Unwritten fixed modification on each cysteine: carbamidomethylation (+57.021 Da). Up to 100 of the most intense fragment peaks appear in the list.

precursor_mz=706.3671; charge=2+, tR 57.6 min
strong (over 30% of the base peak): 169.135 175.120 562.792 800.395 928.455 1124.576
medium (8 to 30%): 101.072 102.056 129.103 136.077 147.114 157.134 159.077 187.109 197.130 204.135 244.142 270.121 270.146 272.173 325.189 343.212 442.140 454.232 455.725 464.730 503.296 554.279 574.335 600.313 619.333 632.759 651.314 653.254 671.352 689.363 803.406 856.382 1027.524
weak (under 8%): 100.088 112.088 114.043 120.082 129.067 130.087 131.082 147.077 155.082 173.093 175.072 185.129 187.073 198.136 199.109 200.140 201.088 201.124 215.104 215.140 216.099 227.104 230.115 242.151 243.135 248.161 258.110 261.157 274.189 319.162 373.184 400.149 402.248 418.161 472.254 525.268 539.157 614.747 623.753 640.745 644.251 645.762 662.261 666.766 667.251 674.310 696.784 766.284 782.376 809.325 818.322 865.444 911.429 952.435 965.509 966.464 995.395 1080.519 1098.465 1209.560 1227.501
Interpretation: SSIPVQEAQEAPR
Confidence: 99%
Lower-ranked matches: none
Theoretical neutral mass: 1410.7103 Da; Precursor error: +6.6 ppm; Source protein: Uncharacterized protein C6orf132 (C6orf132, Q5T0Z8); Order not shown by the fragments: none
Interpreted peaks: 1124.576 is y10; 562.792 is y10^2; 928.455 is y8; 175.120 is y1; 169.135 is PV-CO internal; 800.395 is y7; 197.130 is PV internal; 671.352 is y6; 270.146 is b3-H2O; 1027.524 is y9; 325.189 is PVQ internal; 272.173 is y2; 343.212 is y3; 619.333 is y11^2; 455.725 is y8-H2O^2; 600.313 is y5; 101.072 is imm. Q; 554.279 is y10-NH3^2; 454.232 is PVQE internal; 464.730 is y8^2; 102.056 is imm. E; 112.088 is imm. R-NH3; 472.254 is y4; 258.110 is QE internal; 175.072 is b2; 911.429 is y8-NH3; 230.115 is QE-CO internal; 201.124 is SI internal; 201.088 is EA internal; 525.268 is PVQEA internal; 173.093 is EA-CO internal; 147.077 is a2

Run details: Sample source (organism): Homo sapiens. Experimental condition: material: saliva; clinical group: healthy; fraction: 7. Fragmentation was done with HCD.